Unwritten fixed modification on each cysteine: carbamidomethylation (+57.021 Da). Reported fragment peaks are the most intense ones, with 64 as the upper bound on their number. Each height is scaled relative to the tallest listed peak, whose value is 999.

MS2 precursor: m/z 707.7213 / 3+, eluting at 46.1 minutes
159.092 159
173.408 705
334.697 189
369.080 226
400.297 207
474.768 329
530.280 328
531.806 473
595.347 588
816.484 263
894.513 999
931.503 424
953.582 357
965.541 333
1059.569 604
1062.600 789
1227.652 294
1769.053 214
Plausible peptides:
* (+26)-QALQHLVDQPAWITSFLK	25%
* none of these	75%
Measured neutral mass: 2120.142 Da
Assignments:
159.092 159 W immonium
173.408 705 n/a
334.697 189 n/a
369.080 226 n/a
400.297 207 n/a
474.768 329 y_8-NH3²⁺
530.280 328 b_9²⁺
531.806 473 y_9²⁺
595.347 588 y_5
816.484 263 b_7
894.513 999 y_7
931.503 424 b_8
953.582 357 n/a
965.541 333 y_8
1059.569 604 b_9
1062.600 789 y_9
1227.652 294 b_11
1769.053 214 n/a

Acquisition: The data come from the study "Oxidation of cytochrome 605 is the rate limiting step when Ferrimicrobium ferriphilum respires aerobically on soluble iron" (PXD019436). Taxon: Ferrimicrobium acidiphilum DSM 19497. Digestion enzyme: trypsin. Data were collected with HCD fragmentation on Orbitrap Fusion.